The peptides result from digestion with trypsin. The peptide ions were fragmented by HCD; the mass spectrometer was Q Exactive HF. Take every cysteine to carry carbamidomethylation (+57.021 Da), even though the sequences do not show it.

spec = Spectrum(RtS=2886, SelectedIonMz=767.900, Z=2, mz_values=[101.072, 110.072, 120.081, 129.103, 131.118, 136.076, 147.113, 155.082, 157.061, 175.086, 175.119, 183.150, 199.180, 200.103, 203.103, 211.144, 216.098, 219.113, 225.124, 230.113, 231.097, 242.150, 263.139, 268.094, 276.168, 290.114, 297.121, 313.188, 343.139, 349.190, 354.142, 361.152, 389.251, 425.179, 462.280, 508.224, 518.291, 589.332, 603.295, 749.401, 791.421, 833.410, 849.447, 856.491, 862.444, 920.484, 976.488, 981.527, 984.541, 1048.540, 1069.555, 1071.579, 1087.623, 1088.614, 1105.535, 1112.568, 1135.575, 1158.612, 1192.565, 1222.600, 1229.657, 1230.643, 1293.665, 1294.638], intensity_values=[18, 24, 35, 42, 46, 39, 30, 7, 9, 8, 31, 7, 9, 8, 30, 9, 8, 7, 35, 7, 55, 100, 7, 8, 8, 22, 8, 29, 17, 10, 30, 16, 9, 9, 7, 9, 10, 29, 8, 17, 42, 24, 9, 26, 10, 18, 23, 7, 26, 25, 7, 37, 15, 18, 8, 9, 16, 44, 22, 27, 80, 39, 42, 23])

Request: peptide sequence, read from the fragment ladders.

With m/z 767.900 and charge 2+, the precursor has a neutral mass of 1533.785 Da.

Here is the y series, read from the C-terminus and starting from water plus a proton (19.018):
y1 175.119: +156.101 = R
y2 276.168: +101.049 = T
y3 389.251: +113.083 = L/I
y4 518.291: +129.040 = E
y5 589.332: +71.041 = A
y7 849.447: +260.115 = a gap consistent with L/I + M(+15.99), or P + Y
y8 920.484: +71.037 = A
y 1048.540: +128.056 = a gap consistent with Q, or A + G
y 1135.575: +87.035 = S
y 1222.600: +87.025 = S
Subtract the last y ion from the whole peptide (MH+): 312.19 = perhaps R + R

From the N-terminus, the b series, with one proton (1.007) as its origin:
b2 242.150: +241.143 = a gap consistent with L/I + Q
b3 313.188: +71.038 = A

The steps fix <gap 241.143>ASS<gap 128.056>A<gap 260.115>AELTR, where a mass stands for residues that they leave open. Leu and Ile weigh the same, so both are written L.

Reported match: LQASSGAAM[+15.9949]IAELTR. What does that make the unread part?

The gap of 241.143 is LQ, calculated 241.143.
The gap of 128.056 is GA, calculated 128.059.
The gap of 260.115 is M[+15.9949]I, calculated 260.119.
Its calculated mass is 1533.782 Da, and the precursor gives 1533.785.

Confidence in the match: almost certain
Peak annotations:
- imm. Q, 101.072
- y1, 175.119
- int. GAA, 200.103
- int. SGA, 216.098
- b2-NH3, 225.124
- b2, 242.150
- y2, 276.168
- b3, 313.188
- y3, 389.251
- y4, 518.291
- y5, 589.332
- y12-NH3 2+, 603.295
- y7, 849.447
- y8-CH4SO, 856.491
- y8, 920.484
- y10-CH4SO, 984.541
- y10, 1048.540
- y11-CH4SO, 1071.579
- y11, 1135.575
- y12-CH4SO, 1158.612
- y12, 1222.600
- y13-CH4SO, 1229.657
- y13, 1293.665